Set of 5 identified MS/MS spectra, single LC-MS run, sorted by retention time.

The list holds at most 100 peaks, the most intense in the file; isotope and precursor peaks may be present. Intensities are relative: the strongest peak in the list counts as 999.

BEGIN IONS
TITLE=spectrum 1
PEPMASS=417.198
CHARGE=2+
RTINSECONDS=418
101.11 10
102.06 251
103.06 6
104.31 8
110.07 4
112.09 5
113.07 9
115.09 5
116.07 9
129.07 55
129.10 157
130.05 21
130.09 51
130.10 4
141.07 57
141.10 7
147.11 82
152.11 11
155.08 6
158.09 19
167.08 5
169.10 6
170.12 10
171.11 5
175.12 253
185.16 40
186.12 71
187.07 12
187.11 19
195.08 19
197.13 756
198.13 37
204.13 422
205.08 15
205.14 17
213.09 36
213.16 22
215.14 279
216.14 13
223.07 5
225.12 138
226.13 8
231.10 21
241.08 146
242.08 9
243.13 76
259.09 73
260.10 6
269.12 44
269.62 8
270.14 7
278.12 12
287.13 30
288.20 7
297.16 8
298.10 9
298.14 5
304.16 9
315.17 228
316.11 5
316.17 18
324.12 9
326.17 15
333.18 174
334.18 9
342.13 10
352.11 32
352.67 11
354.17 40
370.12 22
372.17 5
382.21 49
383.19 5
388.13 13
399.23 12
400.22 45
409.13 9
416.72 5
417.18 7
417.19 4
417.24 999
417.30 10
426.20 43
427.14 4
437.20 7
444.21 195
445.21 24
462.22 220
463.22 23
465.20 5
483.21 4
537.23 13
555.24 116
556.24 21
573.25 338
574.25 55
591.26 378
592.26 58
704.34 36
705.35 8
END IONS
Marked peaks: 101.11 -> imm. K, 102.06 -> a1, 103.06 -> a1 13C, 129.10 -> y1-H2O, 130.09 -> y1-NH3, 147.11 -> y1, 186.12 -> y2-H2O, 187.07 -> int(EG), 187.11 -> y2-NH3, 204.13 -> y2, 205.14 -> y2 13C, 215.14 -> a2, 216.14 -> a2 13C, 225.12 -> b2-H2O, 226.13 -> b2-H2O 13C, 231.10 -> int(EE-CO), 241.08 -> int(EE-H2O), 242.08 -> int(EE-H2O) 13C, 243.13 -> b2, 259.09 -> int(EE), 260.10 -> int(EE) 13C, 298.10 -> int(EEG-H2O), 315.17 -> y3-H2O, 316.11 -> int(EEG), 316.17 -> y3-H2O 13C, 333.18 -> y3, 334.18 -> y3 13C, 352.67 -> y6^2, 354.17 -> b3-H2O, 370.12 -> int(EEE-H2O), 372.17 -> b3, 388.13 -> int(EEE), 417.19 -> prec^2, 444.21 -> y4-H2O, 445.21 -> y4-H2O 13C, 462.22 -> y4, 463.22 -> y4 13C, 483.21 -> b4-H2O, 573.25 -> y5-H2O, 574.25 -> y5-H2O 13C, 591.26 -> y5, 592.26 -> y5 13C, 704.34 -> y6, 705.35 -> y6 13C
Sequence: Q[+0.9840]LEEEGK, very strong
Modifications: deamidation on Q1
Elemental formula: C34H56N8O16

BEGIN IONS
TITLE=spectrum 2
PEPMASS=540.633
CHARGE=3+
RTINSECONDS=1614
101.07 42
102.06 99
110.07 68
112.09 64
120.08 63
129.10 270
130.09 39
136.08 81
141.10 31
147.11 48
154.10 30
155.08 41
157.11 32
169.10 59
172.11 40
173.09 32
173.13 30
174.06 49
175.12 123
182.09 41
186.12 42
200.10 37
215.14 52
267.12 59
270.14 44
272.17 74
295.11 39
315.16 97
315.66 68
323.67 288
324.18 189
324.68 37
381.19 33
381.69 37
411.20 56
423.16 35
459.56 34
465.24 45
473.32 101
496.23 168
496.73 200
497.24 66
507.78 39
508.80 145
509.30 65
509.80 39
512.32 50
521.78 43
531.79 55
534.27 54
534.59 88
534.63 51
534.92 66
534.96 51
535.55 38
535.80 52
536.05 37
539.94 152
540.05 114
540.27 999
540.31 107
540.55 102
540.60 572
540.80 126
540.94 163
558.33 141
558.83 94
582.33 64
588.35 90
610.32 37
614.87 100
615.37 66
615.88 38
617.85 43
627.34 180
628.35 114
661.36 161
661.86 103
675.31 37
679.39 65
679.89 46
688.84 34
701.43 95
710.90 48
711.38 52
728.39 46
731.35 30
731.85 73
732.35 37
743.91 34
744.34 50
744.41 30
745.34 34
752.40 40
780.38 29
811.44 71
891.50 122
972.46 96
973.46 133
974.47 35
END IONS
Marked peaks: 101.07 -> a1, 112.09 -> imm. R-NH3, 129.10 -> y1-H2O, 130.09 -> y1-NH3, 147.11 -> y1, 172.11 -> a2, 182.09 -> b2-H2O, 200.10 -> b2, 473.32 -> y4, 534.63 -> prec-H2O^3, 534.96 -> prec-H2O^3 13C, 582.33 -> y10^2, 588.35 -> y5, 617.85 -> y11^2, 661.36 -> y12^2, 661.86 -> y12^2 13C, 701.43 -> y6, 710.90 -> y13^2, 711.38 -> b8-H2O, 728.39 -> b14-H2O^2, 891.50 -> y7
Sequence: QAVSASGKW[+3.9949]LDGIRK, strong
Modifications: oxidation to kynurenine on W9
Elemental formula: C70H118N22O22

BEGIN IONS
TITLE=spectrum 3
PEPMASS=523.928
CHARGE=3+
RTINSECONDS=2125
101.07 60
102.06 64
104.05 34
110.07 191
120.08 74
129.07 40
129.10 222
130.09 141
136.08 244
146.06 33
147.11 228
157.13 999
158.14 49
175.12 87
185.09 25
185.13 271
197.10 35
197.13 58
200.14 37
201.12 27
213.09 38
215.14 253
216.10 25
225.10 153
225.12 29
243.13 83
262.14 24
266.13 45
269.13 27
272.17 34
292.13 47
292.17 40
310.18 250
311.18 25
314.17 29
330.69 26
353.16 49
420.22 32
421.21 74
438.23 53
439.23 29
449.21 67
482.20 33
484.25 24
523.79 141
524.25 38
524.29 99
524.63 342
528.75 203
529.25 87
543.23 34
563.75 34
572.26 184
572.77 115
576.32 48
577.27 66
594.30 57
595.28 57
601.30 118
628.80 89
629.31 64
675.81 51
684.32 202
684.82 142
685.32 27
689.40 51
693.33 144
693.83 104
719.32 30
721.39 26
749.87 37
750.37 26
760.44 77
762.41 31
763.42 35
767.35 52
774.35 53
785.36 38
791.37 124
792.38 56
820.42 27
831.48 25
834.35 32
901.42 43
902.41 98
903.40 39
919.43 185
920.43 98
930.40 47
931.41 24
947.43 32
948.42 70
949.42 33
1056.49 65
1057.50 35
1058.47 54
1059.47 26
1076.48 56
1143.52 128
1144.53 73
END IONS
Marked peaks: 101.07 -> imm. Q, 102.06 -> imm. E, 110.07 -> imm. H, 129.10 -> y1-H2O, 130.09 -> y1-NH3, 136.08 -> imm. Y, 147.11 -> y1, 157.13 -> a2, 158.14 -> a2 13C, 185.13 -> b2, 197.10 -> int(SH-CO), 201.12 -> int(IS), 215.14 -> int(LE-CO), 225.10 -> int(SH), 225.12 -> int(LE-H2O), 243.13 -> int(LE), 266.13 -> int(HQ), 292.13 -> int(YQ), 292.17 -> y2-H2O, 310.18 -> y2, 311.18 -> y2 13C, 314.17 -> b3, 353.16 -> int(SHQ), 420.22 -> y3-H2O, 421.21 -> y3-NH3, 438.23 -> y3, 439.23 -> y3 13C, 482.20 -> int(QW[+3.9949]Y), 528.75 -> y7^2, 529.25 -> y7^2 13C, 543.23 -> int(SHQW[+3.9949]), 563.75 -> y8-NH3^2, 572.26 -> y8^2, 572.77 -> y8^2 13C, 601.30 -> y4, 628.80 -> y9^2, 629.31 -> y9^2 13C, 684.32 -> y10-H2O^2, 684.82 -> y10-H2O^2 13C, 685.32 -> y10-H2O^2 13C2, 693.33 -> y10^2, 693.83 -> y10^2 13C, 749.87 -> y11^2, 750.37 -> y11^2 13C, 774.35 -> y5-NH3, 791.37 -> y5, 792.38 -> y5 13C, 902.41 -> y6-NH3, 903.40 -> y6-NH3 13C, 919.43 -> y6, 920.43 -> y6 13C, 1056.49 -> y7, 1057.50 -> y7 13C, 1143.52 -> y8, 1144.53 -> y8 13C
Sequence: ALEISHQW[+3.9949]YQYK, strong
Modifications: oxidation to kynurenine on W8
Elemental formula: C73H104N18O21

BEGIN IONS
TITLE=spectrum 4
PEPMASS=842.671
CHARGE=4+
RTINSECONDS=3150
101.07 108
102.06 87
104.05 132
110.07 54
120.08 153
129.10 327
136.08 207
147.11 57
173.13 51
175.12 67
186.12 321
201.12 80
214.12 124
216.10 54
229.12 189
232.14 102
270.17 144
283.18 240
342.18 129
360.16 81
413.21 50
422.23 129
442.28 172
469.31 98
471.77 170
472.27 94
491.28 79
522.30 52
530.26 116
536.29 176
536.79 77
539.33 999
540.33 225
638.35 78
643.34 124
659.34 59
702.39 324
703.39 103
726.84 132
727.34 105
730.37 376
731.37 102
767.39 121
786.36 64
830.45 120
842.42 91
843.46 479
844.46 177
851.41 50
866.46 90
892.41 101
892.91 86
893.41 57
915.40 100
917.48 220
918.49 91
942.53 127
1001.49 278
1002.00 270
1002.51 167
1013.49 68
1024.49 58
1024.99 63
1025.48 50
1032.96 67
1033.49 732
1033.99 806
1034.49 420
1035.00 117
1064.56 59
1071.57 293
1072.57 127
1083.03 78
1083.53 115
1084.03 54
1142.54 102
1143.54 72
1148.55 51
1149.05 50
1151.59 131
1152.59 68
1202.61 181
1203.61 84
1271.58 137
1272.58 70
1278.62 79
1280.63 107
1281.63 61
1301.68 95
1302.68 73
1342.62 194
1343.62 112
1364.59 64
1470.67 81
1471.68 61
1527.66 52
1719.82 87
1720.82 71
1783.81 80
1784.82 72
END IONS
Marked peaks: 101.07 -> imm. Q, 102.06 -> imm. E, 104.05 -> imm. M, 120.08 -> imm. F, 136.08 -> imm. Y, 173.13 -> a2, 175.12 -> y1, 186.12 -> int(GK), 201.12 -> b2, 216.10 -> int(SQ), 229.12 -> int(VE), 232.14 -> y2, 270.17 -> y5^2, 283.18 -> int(PGK), 360.16 -> int(VEM), 422.23 -> b9^2, 442.28 -> y4, 471.77 -> b10^2, 472.27 -> b10^2 13C, 522.30 -> y5-NH3, 536.29 -> b11^2, 536.79 -> b11^2 13C, 539.33 -> y5, 540.33 -> y5 13C, 659.34 -> b7, 702.39 -> y6, 703.39 -> y6 13C, 730.37 -> b8, 731.37 -> b8 13C, 830.45 -> y7, 892.41 -> y15^2, 892.91 -> y15^2 13C, 893.41 -> y15^2 13C2, 917.48 -> y8, 918.49 -> y8 13C, 942.53 -> b10, 1001.49 -> y18-CH4SO^2, 1002.00 -> y18-CH4SO^2 13C, 1002.51 -> y18-CH4SO^2 13C2, 1013.49 -> y28^3, 1024.49 -> y18-H2O^2, 1024.99 -> y18-H2O^2 13C, 1025.48 -> y18-H2O^2 13C2, 1033.49 -> y18^2, 1033.99 -> y18^2 13C, 1034.49 -> y18^2 13C2, 1035.00 -> y18^2 13C3, 1064.56 -> y9, 1071.57 -> b11, 1072.57 -> b11 13C, 1083.03 -> y19^2, 1083.53 -> y19^2 13C, 1084.03 -> y19^2 13C2, 1148.55 -> y20^2, 1149.05 -> y20^2 13C, 1151.59 -> y10, 1152.59 -> y10 13C, 1202.61 -> b12, 1203.61 -> b12 13C, 1280.63 -> y11, 1281.63 -> y11 13C, 1301.68 -> b13, 1302.68 -> b13 13C, 1719.82 -> y15-CH4SO, 1720.82 -> y15-CH4SO 13C, 1783.81 -> y15, 1784.82 -> y15 13C
Sequence: SLKSGDAAIVEMVPGKPM[+15.9949]C[+57.0215]VESFSQYPPLGR via the M+1 peak, strong / SLKSGDAAIVEMVPGKP[+15.9949]MC[+57.0215]VESFSQYPPLGR via the M+1 peak, very weak
These differ only in where the modification sits.
Modifications: oxidation on M18 and carbamidomethylation on C19
Elemental formula: C147H236N38O46S3

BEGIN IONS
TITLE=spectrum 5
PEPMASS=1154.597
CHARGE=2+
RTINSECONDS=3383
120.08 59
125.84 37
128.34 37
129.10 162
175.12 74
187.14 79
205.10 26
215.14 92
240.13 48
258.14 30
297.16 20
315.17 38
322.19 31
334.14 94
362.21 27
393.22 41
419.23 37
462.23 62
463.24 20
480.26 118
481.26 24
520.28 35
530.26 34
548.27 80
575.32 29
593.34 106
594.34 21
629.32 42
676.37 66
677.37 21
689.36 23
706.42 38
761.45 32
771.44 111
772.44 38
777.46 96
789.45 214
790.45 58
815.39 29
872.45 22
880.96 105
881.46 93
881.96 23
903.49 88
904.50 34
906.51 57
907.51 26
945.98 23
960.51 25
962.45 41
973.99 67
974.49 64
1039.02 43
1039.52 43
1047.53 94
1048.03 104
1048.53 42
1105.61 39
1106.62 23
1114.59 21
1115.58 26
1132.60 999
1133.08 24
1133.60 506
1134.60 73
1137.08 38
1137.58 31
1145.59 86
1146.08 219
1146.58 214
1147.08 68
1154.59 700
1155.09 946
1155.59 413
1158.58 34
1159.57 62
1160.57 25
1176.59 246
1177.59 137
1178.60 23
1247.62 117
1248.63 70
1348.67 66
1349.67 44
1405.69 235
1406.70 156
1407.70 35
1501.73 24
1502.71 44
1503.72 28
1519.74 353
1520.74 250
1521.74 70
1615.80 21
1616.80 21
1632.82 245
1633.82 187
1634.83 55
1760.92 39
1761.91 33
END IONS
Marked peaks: 120.08 -> imm. F, 175.12 -> y1, 187.14 -> a2, 205.10 -> int(FG), 215.14 -> b2, 240.13 -> int(EK-H2O), 258.14 -> int(EK), 297.16 -> int(GEK-H2O), 315.17 -> int(GEK), 322.19 -> y2, 334.14 -> int(FGE), 362.21 -> b3, 393.22 -> y3, 419.23 -> b4, 462.23 -> int(FGEK), 463.24 -> int(FGEK) 13C, 480.26 -> y4, 481.26 -> y4 13C, 520.28 -> a5, 530.26 -> b5-H2O, 548.27 -> b5, 593.34 -> y5, 594.34 -> y5 13C, 676.37 -> b6, 677.37 -> b6 13C, 706.42 -> y6, 761.45 -> a7, 771.44 -> b7-H2O, 772.44 -> b7-H2O 13C, 777.46 -> y7, 789.45 -> b7, 790.45 -> b7 13C, 872.45 -> y16-NH3^2, 880.96 -> y16^2, 881.46 -> y16^2 13C, 881.96 -> y16^2 13C2, 903.49 -> b8, 904.50 -> b8 13C, 906.51 -> y8, 907.51 -> y8 13C, 960.51 -> b9, 973.99 -> y18^2, 974.49 -> y18^2 13C, 1039.02 -> y19-NH3^2, 1039.52 -> y19-NH3^2 13C, 1047.53 -> y19^2, 1048.03 -> y19^2 13C, 1048.53 -> y19^2 13C2, 1114.59 -> y10-H2O, 1115.58 -> y10-H2O 13C, 1132.60 -> y10, 1133.60 -> y10 13C, 1134.60 -> y10 13C2, 1145.59 -> prec-H2O^2, 1146.08 -> prec-NH3^2, 1146.58 -> prec-NH3^2 13C, 1147.08 -> prec-NH3^2 13C2, 1154.59 -> prec^2, 1155.09 -> prec^2 13C, 1155.59 -> prec^2 13C2, 1158.58 -> b11-H2O, 1159.57 -> b11-NH3, 1160.57 -> b11-NH3 13C, 1176.59 -> b11, 1177.59 -> b11 13C, 1178.60 -> b11 13C2, 1247.62 -> y11, 1248.63 -> y11 13C, 1348.67 -> y12, 1349.67 -> y12 13C, 1405.69 -> y13, 1406.70 -> y13 13C, 1407.70 -> y13 13C2, 1501.73 -> y14-H2O, 1502.71 -> y14-NH3, 1503.72 -> y14-NH3 13C, 1519.74 -> y14, 1520.74 -> y14 13C, 1521.74 -> y14 13C2, 1615.80 -> y15-NH3, 1616.80 -> y15-NH3 13C, 1632.82 -> y15, 1633.82 -> y15 13C, 1634.83 -> y15 13C2, 1760.92 -> y16, 1761.91 -> y16 13C
Sequence: TLFGEKLNGTDPEEAILSAFR, very strong
Modifications: none
Elemental formula: C103H162N26O34
Cleavage: one end was not made by the enzyme

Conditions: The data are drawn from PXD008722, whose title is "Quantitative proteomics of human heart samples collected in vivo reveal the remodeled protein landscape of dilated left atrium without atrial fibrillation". The analysed material came from Homo sapiens. Proteolytic enzyme: trypsin. The fragmentation method was HCD, and the measurements were made on Q Exactive.